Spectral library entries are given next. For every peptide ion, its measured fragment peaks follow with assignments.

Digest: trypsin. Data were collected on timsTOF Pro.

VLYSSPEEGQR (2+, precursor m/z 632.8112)
213.158 19 b(2)
227.096 19
277.150 48
314.133 19 int SPE
320.126 17
357.166 67
360.195 67 y(3)
445.241 18 b(4)-18
463.253 20 b(4)
489.239 107 y(4)
509.291 21
511.257 24
518.227 28
532.274 20 b(5)-18
533.269 17
541.281 33
559.231 19
618.278 150 y(5)
623.296 42
623.798 57 p-18^2
655.300 23
670.358 30
681.338 34
698.305 82 y(6)-17
715.334 999 y(6)
772.355 20
784.346 94
802.365 600 y(7)
854.380 22
871.383 98 y(8)-18
889.396 971 y(8)
899.375 19
968.466 26
1016.444 24
1022.461 28
1034.460 25
1035.438 25 y(9)-17
1052.460 959 y(9)
1070.520 18
1165.544 74 y(10)
Reliability: near certain

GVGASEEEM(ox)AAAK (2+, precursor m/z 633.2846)
270.111 216
306.129 260
322.163 170
330.112 173
420.192 159
457.154 173
460.137 76
482.208 173 y(9)-18^2
507.258 115 y(5)
517.152 238
546.749 184
603.768 72
605.776 238
619.763 202
620.271 364
624.817 224
637.295 144
639.215 123
686.274 148
701.343 108 y(7)-64
747.266 141
765.339 490 y(7)
788.345 115
831.370 97
836.331 151
892.332 220
895.388 180
905.374 69
917.424 170 y(9)-64
918.434 245
977.385 177 b(10)
979.389 177
981.429 966 y(9)
982.320 76
1027.465 112
1052.457 144 y(10)
1109.484 999 y(11)
1110.549 325
1121.459 141
1247.555 595
Reliability: near certain

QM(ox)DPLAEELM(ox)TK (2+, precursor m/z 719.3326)
259.074 50 b(2)-17
310.099 32
327.130 38 b(3)-64
373.112 31 b(3)-18
374.100 111 b(3)-17
391.129 27 b(3)
395.193 73 y(3)
444.163 25
471.149 99 b(4)-17
492.241 27
501.257 30
508.279 96 y(4)
516.202 26
556.240 72
558.239 64
584.237 131 b(5)-17
637.323 101 y(5)
645.155 26
646.812 25
655.280 125 b(6)-17
679.826 40
702.361 120 y(6)-64
766.363 218 y(6)
768.366 40
773.398 97 y(7)-64
783.320 87 b(7)-18
819.393 26 y(7)-18
825.486 30
837.398 239 y(7)
914.375 37
915.416 26
920.448 32
950.477 44 y(8)
1025.448 39 b(9)-18
1047.533 425 y(9)
1162.560 89 y(10)
1355.645 282
1419.642 999
1436.746 64
1437.659 394 p
Reliability: near certain

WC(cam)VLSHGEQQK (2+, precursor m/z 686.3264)
258.143 80 y(2)-17
275.171 74 y(2)
297.117 62
320.127 66
347.114 102 b(2)
355.173 68 y(6)-17^2
409.190 148
446.182 90 b(3)
476.707 83
507.704 62
513.264 82 y(9)^2
565.681 75
574.203 74
579.302 63
584.780 78 y(10)-17^2
589.294 174 y(5)
613.830 64
622.294 66
622.835 80
632.300 86
645.774 132
646.360 80
663.812 72
670.793 93
677.813 392 p-17^2
678.319 397 p-17^2+i
726.346 578 y(6)
796.362 63 y(7)-17
813.377 527 y(7)
824.370 64
926.464 207 y(8)
936.586 105
1025.536 331 y(9)
1098.505 64
1146.540 67
1185.571 317 y(10)
1186.570 325 y(10)+i
1186.697 78
1371.651 999
1371.764 627
Reliability: near certain

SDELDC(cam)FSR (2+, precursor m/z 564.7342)
239.107 43
239.629 43
249.097 45
258.144 67
262.150 58 y(2)
276.061 112
332.109 42 b(3)
360.198 55
401.715 78
409.213 107 y(3)
419.276 54
459.266 215
485.247 48
508.255 82
515.282 84
517.282 61
542.306 226
569.249 865 y(4)
606.302 166
612.282 75
641.372 119
642.255 51
666.269 115 y(5)-18
684.276 999 y(5)
687.276 63
694.260 65
705.368 181
738.421 253
769.327 199
780.348 51
795.443 366
796.472 50
797.361 648 y(6)
802.418 208
859.439 342
882.418 78
908.396 109 y(7)-18
926.404 429 y(7)
955.241 63
967.488 59
Reliability: near certain

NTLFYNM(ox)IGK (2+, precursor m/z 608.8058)
216.101 38
267.150 22
311.171 84 b(3)-18
329.182 46 b(3)
425.148 44 int YNM(ox)
425.180 23 int FYN
444.719 21 y(7)^2
464.252 65 y(4)
508.220 21
514.295 35 y(5)-64
572.217 59 int FYNM(ox)
577.296 28
577.791 38
578.294 227 y(5)
599.798 124 p-18^2
611.318 24
667.277 24
677.360 122 y(6)-64
685.300 36
735.345 20 b(6)-18
741.359 652 y(6)
753.355 22 b(6)
770.389 22
798.391 32
824.428 217 y(7)-64
871.410 29
882.371 20
888.429 999 y(7)
898.411 49
937.514 123 y(8)-64
983.494 28
986.489 18
1001.511 536 y(8)
1048.551 20
1102.559 41 y(9)
1112.546 99
1120.527 25
1134.595 31
1199.581 126
1216.594 34 p
Reliability: near certain